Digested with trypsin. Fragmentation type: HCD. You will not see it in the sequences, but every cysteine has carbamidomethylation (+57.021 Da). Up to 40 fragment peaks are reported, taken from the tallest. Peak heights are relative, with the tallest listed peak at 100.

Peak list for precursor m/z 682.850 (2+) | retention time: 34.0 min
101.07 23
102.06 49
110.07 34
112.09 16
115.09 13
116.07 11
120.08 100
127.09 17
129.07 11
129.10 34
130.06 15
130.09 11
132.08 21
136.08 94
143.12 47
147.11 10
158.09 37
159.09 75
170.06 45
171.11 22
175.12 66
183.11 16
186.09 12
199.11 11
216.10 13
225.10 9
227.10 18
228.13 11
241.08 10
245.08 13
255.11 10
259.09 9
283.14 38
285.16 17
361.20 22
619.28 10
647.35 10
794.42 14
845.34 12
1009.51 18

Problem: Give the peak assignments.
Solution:
mz,ion
101.07,imm. Q
112.09,imm. R-NH3
120.08,imm. F
143.12,a2
158.09,y1-NH3
171.11,b2
175.12,y1
285.16,b3
647.35,y6
794.42,y7
1009.51,y9

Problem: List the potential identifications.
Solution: GINASQFNLSGTR
How sure: 0.99